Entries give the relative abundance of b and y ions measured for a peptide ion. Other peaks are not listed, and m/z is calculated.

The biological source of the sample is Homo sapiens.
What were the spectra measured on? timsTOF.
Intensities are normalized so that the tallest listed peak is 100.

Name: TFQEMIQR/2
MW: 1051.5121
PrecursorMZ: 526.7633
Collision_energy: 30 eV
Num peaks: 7
303.178 57 y2
377.182 19 b3
416.262 19 y3
547.302 100 y4
676.345 69 y5
804.403 84 y6
951.472 21 y7

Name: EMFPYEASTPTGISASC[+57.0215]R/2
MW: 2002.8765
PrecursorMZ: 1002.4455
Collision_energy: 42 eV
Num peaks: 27
261.090 26 b2
335.150 35 y2
408.159 12 b3
422.182 60 y3
493.219 50 y4
505.212 16 b4
580.251 84 y5
668.275 19 b5
693.335 44 y6
750.356 22 y7
797.317 26 b6
851.404 28 y8
868.355 28 b7
948.457 100 y9
955.387 19 b8
1049.504 24 y10
1056.434 23 b9
1136.536 43 y11
1153.487 24 b10
1207.574 43 y12
1254.535 18 b11
1336.616 21 y13
1424.640 14 b13
1499.679 10 y14
1511.672 34 b14
1582.709 20 b15
1596.732 26 y15

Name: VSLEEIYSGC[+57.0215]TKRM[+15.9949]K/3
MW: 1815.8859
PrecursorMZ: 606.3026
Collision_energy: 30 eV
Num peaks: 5
300.192 59 b3
759.358 100 y12++
815.900 39 y13++
839.423 33 y6
859.416 52 y14++

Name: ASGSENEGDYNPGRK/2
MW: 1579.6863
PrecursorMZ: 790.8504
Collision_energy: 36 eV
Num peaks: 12
360.235 73 y3
432.173 79 b5
457.288 79 y4
546.215 100 b6
571.331 79 y5
675.258 51 b7
734.394 50 y6
847.306 54 b9
849.421 55 y7
906.443 77 y8
1035.485 30 y9
1278.571 36 y11

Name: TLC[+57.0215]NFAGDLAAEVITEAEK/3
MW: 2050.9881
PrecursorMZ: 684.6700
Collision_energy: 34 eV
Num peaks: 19
215.139 53 b2
347.193 51 y3
476.235 35 y4
489.213 23 b4
495.261 72 y9++
577.283 100 y5
587.322 48 y11++
636.281 51 b5
690.367 18 y6
782.399 31 y15++
789.435 30 y7
879.367 26 b8
918.478 35 y8
989.515 46 y9
992.451 26 b9
1060.552 21 y10
1063.488 26 b10
1173.636 19 y11
1263.567 23 b12

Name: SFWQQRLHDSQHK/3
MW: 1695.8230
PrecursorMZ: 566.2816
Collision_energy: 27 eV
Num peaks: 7
473.748 100 b7++
614.289 22 y5
731.869 69 y11++
775.866 54 b12++
833.405 22 b6
864.432 51 y7
1413.666 80 b11

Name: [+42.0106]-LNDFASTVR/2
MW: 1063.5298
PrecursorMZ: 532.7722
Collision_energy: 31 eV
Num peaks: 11
274.187 24 y2
375.235 47 y3
385.172 42 b3
462.267 49 y4
532.240 100 b4
533.304 82 y5
603.277 38 b5
680.373 83 y6
690.309 30 b6
795.400 57 y7
909.442 28 y8

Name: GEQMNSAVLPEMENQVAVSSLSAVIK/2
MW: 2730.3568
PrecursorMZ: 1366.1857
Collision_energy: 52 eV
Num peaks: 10
359.265 100 y3
430.302 27 y4
517.334 46 y5
804.483 41 y8
817.351 50 b8
903.551 46 y9
930.435 50 b9
974.588 23 y10
1156.530 24 b11
1315.758 31 y13

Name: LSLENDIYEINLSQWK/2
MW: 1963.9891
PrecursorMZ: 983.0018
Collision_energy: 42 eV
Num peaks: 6
333.192 100 y2
443.250 60 b4
548.283 42 y4
672.320 45 b6
775.410 46 y6
888.494 78 y7

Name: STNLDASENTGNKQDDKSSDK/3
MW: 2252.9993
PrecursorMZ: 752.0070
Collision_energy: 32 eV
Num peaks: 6
303.130 70 b3
689.310 35 b7
826.872 62 y15++
919.904 53 y17++
1033.443 100 b10
1033.467 65 y19++

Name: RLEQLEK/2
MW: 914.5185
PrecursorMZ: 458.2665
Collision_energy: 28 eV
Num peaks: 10
270.192 11 b2
276.155 10 y2
389.239 11 y3
399.235 36 b3
517.298 15 y4
527.294 100 b4
640.378 70 b5
646.341 6 y5
759.425 6 y6
769.420 66 b6

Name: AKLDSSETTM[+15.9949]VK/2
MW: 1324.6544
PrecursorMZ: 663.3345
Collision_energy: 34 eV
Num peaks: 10
494.264 96 y4
515.282 54 b5
595.312 100 y5
602.314 68 b6
811.387 79 y7
898.419 63 y8
1013.446 62 y9
1080.488 39 b10
1126.530 40 y10
1179.556 59 b11